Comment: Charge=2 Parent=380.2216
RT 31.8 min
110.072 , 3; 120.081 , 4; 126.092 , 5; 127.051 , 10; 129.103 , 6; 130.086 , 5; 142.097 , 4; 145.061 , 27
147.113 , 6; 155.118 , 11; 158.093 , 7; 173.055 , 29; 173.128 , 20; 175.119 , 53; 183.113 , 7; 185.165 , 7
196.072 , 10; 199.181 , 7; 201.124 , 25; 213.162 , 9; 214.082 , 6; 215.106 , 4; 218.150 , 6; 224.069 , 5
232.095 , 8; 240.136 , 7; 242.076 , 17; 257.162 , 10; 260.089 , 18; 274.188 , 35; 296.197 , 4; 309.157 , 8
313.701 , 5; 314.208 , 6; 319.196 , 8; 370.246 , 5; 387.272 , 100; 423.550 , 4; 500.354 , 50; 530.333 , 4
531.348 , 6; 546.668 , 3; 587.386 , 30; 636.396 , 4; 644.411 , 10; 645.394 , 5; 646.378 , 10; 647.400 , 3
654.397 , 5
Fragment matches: 175.119 -> y(1), 274.188 -> y(2), 387.272 -> y(3), 500.354 -> y(4), 587.386 -> y(5), 644.411 -> y(6), 173.055 -> b(2), 260.089 -> b(3), 158.093 -> y(1)-NH3, 257.162 -> y(2)-NH3, 370.246 -> y(3)-NH3, 313.701 -> y(6)-H2O++, 242.076 -> b(3)-H2O, 145.061 -> a(2), 232.095 -> a(3), 173.128 -> int SL-CO, 183.113 -> int SL-H2O, 185.165 -> int LV-CO, 201.124 -> int SL, 213.162 -> int LV, 296.197 -> int SLL-H2O, 314.208 -> int SLL
Candidate peptides:
#1 DGSLLVR, confident
Modifications: none
Calculated mass: 758.4287 Da
Error: -0.0 ppm
Share of listed intensity explained: 75%
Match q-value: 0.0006
Species: Homo sapiens
Termini: one end was not made by the enzyme

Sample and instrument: The sample derives from Homo sapiens. Proteolysis: trypsin. Fragmentation | HCD.